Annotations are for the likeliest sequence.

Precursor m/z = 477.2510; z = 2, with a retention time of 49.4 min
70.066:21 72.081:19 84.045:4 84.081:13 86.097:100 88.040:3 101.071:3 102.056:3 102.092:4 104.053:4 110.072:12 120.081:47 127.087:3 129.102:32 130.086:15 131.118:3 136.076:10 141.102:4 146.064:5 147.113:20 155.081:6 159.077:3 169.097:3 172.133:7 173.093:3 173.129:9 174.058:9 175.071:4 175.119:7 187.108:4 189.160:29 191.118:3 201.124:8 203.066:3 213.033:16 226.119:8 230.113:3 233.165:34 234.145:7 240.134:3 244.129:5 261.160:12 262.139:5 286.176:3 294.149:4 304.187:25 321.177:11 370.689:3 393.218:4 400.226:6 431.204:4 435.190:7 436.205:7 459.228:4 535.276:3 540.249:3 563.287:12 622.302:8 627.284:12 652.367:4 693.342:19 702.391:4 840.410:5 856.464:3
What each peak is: 147.113 y1+, 234.145 y2+, 321.177 y3+, 436.205 y4+, 535.276 y5+, 622.302 y6+, 693.342 y7+, 840.410 y8+, 261.160 b2+, 129.102 y1-H2O+, 130.086 y1-NH3+, 233.165 a2+, 159.077 AS internal, 169.097 SV-H2O internal, 175.071 SS internal, 187.108 SV internal, 203.066 DS internal, 72.081 Imm-V, 84.081 Imm-K-NH3, 86.097 Imm-L/I, 88.040 Imm-D, 120.081 Imm-F
Top hit: LFASVDSSK, 99%
PTMs: none
Elemental formula: C42H68N10O15
Mass error: +0.9 ppm
Share of listed intensity explained: 56%
Bonds covered: 8 of 8
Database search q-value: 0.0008
Protein match: Protein CLASP-2 (cls-2, P32744)
Organism: Caenorhabditis elegans
Observed mass: 952.487 Da
Order not fixed by the main ion series: none

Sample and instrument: The study's record names Caenorhabditis elegans and Homo sapiens. Enzyme used for proteolysis: trypsin. These are HCD spectra acquired on Q Exactive HF.